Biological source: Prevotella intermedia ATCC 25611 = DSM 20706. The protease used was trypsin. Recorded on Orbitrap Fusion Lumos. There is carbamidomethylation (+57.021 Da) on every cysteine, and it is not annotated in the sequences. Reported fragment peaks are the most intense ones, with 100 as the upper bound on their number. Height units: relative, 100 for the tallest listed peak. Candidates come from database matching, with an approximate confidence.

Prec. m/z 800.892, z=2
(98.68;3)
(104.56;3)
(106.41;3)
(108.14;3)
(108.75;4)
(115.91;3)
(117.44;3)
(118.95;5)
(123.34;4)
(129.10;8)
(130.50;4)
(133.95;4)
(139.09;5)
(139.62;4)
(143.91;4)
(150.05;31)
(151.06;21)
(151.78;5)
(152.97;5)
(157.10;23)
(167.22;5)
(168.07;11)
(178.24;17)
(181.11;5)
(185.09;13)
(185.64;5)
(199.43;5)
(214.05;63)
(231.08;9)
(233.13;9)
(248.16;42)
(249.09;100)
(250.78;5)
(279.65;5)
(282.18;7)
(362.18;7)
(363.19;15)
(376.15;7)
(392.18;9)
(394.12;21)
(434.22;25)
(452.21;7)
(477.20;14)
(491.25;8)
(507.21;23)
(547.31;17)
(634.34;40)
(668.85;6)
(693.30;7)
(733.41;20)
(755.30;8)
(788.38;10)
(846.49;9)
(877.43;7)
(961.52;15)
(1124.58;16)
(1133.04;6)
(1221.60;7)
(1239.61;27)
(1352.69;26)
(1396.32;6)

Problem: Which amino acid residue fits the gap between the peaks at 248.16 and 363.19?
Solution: The residue matching the gap of 115.03 is aspartate (D), residue mass 115.03.

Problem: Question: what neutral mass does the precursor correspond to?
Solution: 1599.769 Da, from (m/z − 1.00728) × 2.

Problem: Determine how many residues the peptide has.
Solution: Its length is 14 residues.

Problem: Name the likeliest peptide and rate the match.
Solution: {"TM(ox)IDYDIVSIADTK": "99%"}

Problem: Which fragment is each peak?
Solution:
  129.10 y1-H2O
  185.09 b2-CH4SO
  231.08 b2-H2O
  248.16 y2
  249.09 b2
  362.18 b3
  363.19 y3
  376.15 int(M(ox)ID)
  392.18 int(IDY)
  394.12 int(DYD)
  434.22 y4
  477.20 b4
  491.25 int(YDIV)
  507.21 int(IDYD)
  547.31 y5
  634.34 y6
  733.41 y7
  755.30 b6
  846.49 y8
  961.52 y9
  1124.58 y10
  1221.60 y11-H2O
  1239.61 y11
  1352.69 y12

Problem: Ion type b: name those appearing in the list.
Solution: b2, b3, b4 and b6.

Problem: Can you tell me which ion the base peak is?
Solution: The peak at m/z 249.09 is the ion b2, which here means the first 2 residues (TM), charge 1+.

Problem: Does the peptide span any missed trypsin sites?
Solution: None.